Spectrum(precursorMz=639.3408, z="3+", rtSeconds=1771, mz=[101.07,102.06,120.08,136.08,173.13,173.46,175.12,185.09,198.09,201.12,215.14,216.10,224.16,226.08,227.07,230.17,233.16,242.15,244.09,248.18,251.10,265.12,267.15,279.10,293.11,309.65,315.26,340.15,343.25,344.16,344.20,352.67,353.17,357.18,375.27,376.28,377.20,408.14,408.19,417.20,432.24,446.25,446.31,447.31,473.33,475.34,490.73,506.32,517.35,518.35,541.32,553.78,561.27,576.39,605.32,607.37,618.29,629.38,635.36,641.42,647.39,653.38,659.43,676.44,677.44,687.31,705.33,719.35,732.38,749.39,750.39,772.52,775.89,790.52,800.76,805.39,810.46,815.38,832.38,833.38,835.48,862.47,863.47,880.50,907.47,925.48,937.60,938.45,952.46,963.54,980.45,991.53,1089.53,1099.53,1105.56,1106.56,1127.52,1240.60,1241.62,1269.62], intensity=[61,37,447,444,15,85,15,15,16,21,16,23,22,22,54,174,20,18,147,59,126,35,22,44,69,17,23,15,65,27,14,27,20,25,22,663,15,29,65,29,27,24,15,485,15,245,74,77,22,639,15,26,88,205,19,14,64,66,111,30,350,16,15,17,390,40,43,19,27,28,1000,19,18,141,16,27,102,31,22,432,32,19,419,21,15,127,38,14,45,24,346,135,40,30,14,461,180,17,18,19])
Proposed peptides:
* (+229.16)-IYEDIQDYEAAK(+229.16): 99%
Molecular formula: C81[13C]8H136N16[15N]2O28; Theoretical neutral mass: 1914.9981 Da; Precursor mass error: +1.3 ppm; Backbone bonds with an ion: 11 of 11; From protein: Dynein axonemal heavy chain 10 (DNAH10, Q8IVF4); Location: 2745-2756; Taxon: Homo sapiens; Order not shown by the fragments: none
Matched peaks:
101.07,imm. Q
102.06,imm. E
136.08,imm. Y
216.10,int QD-CO
224.16,y2^2
230.17,intact tag
242.15,int IQ
244.09,int QD
251.10,int DY-CO
265.12,int YE-CO
279.10,int DY
293.11,int YE
315.26,a1
343.25,b1
357.18,int DIQ
376.28,y1
408.14,int YED
447.31,y2
506.32,b2
518.35,y3
607.37,a3
629.38,y4-H2O
635.36,b3
647.39,y4
732.38,b4-H2O
750.39,b4
810.46,y5
835.48,a5
863.47,b5
907.47,y6-H2O
925.48,y6
963.54,a6
991.53,b6
1089.53,b7-NH3
1106.56,b7
1241.62,a8
1269.62,b8

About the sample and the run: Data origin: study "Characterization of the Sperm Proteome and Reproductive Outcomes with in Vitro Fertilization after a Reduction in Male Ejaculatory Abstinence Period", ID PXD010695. This one is from Homo sapiens. Recorded for this sample: material: sperm from semen; clinical group: normal. Digestion of the proteins employed trypsin. Acquisition details: instrument Orbitrap Fusion, fragmentation HCD.